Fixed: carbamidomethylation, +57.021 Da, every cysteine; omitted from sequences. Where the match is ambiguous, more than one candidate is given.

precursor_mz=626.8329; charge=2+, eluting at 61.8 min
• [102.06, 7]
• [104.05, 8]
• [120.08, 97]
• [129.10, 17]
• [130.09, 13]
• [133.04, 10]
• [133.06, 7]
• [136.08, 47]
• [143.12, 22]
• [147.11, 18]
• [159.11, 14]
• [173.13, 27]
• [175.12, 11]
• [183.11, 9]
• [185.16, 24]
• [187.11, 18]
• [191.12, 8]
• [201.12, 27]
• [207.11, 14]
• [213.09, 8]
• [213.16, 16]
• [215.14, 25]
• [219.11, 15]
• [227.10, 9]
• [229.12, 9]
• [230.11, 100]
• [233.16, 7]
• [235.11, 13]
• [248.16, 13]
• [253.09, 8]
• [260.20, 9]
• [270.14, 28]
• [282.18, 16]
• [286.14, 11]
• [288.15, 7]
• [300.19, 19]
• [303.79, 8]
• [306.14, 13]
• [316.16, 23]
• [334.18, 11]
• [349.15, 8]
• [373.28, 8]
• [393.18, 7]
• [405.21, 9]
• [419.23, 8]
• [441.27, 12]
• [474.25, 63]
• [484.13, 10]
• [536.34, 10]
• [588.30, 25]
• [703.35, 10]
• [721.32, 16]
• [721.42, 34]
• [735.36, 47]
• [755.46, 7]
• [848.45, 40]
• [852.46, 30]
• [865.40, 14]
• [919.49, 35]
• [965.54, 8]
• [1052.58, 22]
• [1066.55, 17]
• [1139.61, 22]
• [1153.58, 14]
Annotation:
147.11 y1
248.16 y2
474.25 y4
588.30 y5
735.36 y6
848.45 y7
919.49 y8
1066.55 y9
1153.58 y10
187.11 b2
334.18 b3
405.21 b4
129.10 y1-H2O
130.09 y1-NH3
286.14 y5-NH3++
316.16 b3-H2O
159.11 a2
306.14 int SFA
419.23 int SFAL
102.06 imm E
120.08 imm F
Proposed sequence: VSFALFNPETK
ID confidence: 99%
Could also be: none
Molecular formula: C59H89N13O17
Precursor error: +1.0 ppm

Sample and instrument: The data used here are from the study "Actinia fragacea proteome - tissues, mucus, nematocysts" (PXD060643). Organism of origin: Actinia fragacea. Conditions of this sample: material: nematocysts; extract: SDT buffer protein extract, trypsin digest. Proteolysis: trypsin. The experiment used Q Exactive HF as its mass spectrometer.